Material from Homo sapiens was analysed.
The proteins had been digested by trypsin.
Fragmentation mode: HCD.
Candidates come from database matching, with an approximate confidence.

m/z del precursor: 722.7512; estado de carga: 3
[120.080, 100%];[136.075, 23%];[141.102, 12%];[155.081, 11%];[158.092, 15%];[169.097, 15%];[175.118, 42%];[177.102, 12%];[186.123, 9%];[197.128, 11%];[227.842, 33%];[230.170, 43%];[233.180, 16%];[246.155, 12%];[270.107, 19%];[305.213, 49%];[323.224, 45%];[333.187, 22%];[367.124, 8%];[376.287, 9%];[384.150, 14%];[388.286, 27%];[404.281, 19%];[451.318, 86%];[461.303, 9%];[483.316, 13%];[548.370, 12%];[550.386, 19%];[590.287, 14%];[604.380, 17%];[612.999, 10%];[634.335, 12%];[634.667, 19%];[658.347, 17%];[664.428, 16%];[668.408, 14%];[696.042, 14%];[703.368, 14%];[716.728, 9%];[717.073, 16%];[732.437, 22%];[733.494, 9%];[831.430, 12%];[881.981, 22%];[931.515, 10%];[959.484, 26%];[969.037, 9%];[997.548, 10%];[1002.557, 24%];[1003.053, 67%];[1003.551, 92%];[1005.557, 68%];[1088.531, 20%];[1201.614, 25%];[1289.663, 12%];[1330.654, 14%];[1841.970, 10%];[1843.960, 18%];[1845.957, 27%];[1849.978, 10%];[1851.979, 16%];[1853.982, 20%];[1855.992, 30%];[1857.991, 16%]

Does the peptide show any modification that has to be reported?
Yep: a TMTpro tag on the N-terminus and a TMTpro tag on K2.

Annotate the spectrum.
- y1 +R, 175.118
- y2 +A, 246.155
- y3 +S, 333.187
- y5 +QE, 590.287
- y6 +L, 703.368
- y7 +Q, 831.430
- y8 +Q, 959.484
- y9 +E, 1088.531
- y10 +L, 1201.614
- y11 +E, 1330.654
- y12(2+) +K[TMTpro], 881.981
- b1 +[TMTpro]-V, 404.281
- b3(2+) +K[TMTpro]E, 483.316
- b5(2+) +LE, 604.380
- b6(2+) +Q, 668.408
- b7(2+) +Q, 732.437
- y1-NH3, 158.092
- a1, 376.287
- parent-NH3(3+), 717.073
- tag ion, 305.213

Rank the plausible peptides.
[TMTpro]-VK[TMTpro]ELEQQLQESAR
ID confidence: confident, 99%

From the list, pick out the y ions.
y1, y2, y3, y5, y6, y7, y8, y9, y10, y11 and y12.